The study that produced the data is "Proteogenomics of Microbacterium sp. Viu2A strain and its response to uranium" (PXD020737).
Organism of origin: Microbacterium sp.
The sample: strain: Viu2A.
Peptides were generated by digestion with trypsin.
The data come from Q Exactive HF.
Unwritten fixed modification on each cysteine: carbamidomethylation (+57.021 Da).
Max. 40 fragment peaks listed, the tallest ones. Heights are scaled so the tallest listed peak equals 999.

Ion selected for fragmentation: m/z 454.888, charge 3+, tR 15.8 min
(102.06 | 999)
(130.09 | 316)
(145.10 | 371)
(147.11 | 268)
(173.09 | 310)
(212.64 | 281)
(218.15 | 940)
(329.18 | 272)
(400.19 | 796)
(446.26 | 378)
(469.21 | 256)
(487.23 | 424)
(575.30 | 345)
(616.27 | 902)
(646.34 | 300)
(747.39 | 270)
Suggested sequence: RAGDSETAEVEAK
P(correct): 99%
Competing matches: none
Modifications: none | Molecular formula: C54H91N17O24 | Observed mass: 1361.642 Da
Identified fragments: y1 at 147.11 | y2 at 218.15 | y4 at 446.26 | y5 at 575.30 | y6 at 646.34 | y7 at 747.39 | b4 at 400.19 | b5 at 487.23 | b6 at 616.27 | y1-17 at 130.09 | y3-18 at 329.18 | b5-18 at 469.21 | TA-28 internal at 145.10 | TA internal at 173.09 | Imm-E at 102.06